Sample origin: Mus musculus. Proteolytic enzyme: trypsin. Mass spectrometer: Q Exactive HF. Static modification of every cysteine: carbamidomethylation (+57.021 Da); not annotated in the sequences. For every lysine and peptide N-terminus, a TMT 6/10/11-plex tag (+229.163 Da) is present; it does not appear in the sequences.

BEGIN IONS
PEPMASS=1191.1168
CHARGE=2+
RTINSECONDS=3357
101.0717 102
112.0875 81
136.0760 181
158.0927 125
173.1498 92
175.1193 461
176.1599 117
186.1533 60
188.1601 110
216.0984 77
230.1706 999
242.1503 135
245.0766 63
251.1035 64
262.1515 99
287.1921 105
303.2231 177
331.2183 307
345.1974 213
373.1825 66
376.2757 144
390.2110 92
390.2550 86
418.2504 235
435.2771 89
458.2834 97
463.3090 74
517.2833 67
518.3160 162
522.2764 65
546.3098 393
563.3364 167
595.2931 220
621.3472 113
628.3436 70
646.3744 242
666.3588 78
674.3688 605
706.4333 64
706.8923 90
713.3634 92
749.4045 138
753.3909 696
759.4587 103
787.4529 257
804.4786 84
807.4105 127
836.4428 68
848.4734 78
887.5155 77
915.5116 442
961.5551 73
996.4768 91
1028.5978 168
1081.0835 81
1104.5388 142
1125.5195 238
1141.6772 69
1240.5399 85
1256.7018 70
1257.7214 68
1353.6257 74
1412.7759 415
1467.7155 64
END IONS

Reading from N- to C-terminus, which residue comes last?
It is arginine (R).

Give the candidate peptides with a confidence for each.
#1 TSQQLQLIDEQDSYIQSR: 99%

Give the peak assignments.
whole tag 230.1706, y6 753.3909, b4 674.3688, y1 175.1193, b6 915.5116, b3 546.3098, b1 331.2183, b5 787.4529, a4 646.3744, y9 1125.5195, b2 418.2504, immonium Y 136.0760, a1 303.2231, b7 1028.5978, a3 518.3160, QL internal 242.1503, y1-NH3 158.0927, a5 759.4587, immonium Q 101.0717, y2 262.1515, y3 390.2110, y8 996.4768, a2 390.2550, y10 1240.5399, immonium R-NH3 112.0875, y5 666.3588, SQ internal 216.0984, a6 887.5155, y11 1353.6257, b9 1256.7018, b8 1141.6772, y3-NH3 373.1825, SY internal 251.1035, DE internal 245.0766

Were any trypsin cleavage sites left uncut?
There are none.

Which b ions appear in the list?
b1, b2, b3, b4, b5, b6, b7, b8 and b9.